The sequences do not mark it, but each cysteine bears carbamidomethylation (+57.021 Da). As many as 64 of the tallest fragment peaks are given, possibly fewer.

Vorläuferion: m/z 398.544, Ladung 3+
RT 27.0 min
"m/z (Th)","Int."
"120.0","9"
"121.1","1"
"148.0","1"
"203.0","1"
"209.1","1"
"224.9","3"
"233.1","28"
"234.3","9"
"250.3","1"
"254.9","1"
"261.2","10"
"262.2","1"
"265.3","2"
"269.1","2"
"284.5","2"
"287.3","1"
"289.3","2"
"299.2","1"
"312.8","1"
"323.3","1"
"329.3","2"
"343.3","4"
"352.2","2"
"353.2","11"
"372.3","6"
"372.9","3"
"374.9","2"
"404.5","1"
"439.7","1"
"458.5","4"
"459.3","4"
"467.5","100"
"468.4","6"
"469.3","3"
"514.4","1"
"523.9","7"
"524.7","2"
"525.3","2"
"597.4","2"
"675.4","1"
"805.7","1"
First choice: [+42.0106]-M[+15.9949]AQHAHSILK, 25%
Precursor neutral mass: 1192.610 Da
Peaks accounted for:
233.1 a2
261.2 b2
372.3 b3-NH3
458.5 y8-H2O++
467.5 y8++
524.7 b9++

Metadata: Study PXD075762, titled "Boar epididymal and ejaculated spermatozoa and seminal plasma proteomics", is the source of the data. Derived from Sus scrofa domesticus. SDS protein extraction, SDS-PAGE (4-20%) cut into 20 bands, in-gel digestion, C18 zip-tip cleanup; nanoLC (PepMap C18 50 cm, 90 min gradient) on LTQ Orbitrap Velos, positive DDA top-20 CID. Conditions of this sample: strain: Pietrain; material: epididymal spermatozoa; health: mature fertile; fraction: gel band 20; extract: SDS extraction, SDS-PAGE in-gel tryptic digest. Digestion was done with trypsin. Which instrument and fragmentation? LTQ Orbitrap Velos and CID. Fragments were measured at unit resolution, so match them within 0.5 m/z.